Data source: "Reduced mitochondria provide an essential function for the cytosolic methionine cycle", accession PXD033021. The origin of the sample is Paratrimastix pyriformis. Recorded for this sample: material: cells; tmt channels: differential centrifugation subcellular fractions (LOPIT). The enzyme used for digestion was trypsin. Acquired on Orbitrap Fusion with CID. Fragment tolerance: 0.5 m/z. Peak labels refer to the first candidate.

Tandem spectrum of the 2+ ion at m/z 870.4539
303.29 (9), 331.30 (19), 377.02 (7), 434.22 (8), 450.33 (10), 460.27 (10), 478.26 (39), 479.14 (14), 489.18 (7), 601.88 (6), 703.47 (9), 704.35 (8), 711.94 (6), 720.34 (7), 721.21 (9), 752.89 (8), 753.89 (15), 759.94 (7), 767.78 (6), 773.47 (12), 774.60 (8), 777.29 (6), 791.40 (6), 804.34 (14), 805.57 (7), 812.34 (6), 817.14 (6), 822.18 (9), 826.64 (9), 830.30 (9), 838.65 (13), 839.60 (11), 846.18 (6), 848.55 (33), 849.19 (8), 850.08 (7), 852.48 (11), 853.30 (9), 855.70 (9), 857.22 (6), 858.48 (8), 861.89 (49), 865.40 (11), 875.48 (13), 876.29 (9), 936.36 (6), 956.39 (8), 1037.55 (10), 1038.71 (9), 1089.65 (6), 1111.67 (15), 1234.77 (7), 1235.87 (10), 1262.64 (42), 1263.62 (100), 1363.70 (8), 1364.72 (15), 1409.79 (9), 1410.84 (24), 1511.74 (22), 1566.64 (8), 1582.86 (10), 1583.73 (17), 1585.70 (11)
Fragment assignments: 303.29 a1 | 331.30 b1 | 450.33 a2 | 460.27 b2-H2O | 478.26 b2 | 479.14 b2+i | 489.18 y4-NH3 | 703.47 b4 | 804.34 b5 | 858.48 b6-NH3 | 865.40 y7 | 875.48 b6 | 876.29 b6+i | 936.36 y8 | 1037.55 y9 | 1234.77 b9 | 1262.64 y11 | 1363.70 b10 | 1409.79 y12
Ranking:
1. (tmt)-TFPQTAPYVEMAR	very high
PTMs: a TMT 6/10/11-plex tag on the N-terminus
Chemical formula: C76[13C]4H123N18[15N]O22S
Error: +1.0 ppm
Share of listed intensity explained: 31%
Protein's organism: Paratrimastix pyriformis
Observed mass: 1738.893 Da
Order taken from the database: P3-Q4, P7-V9, M11-R13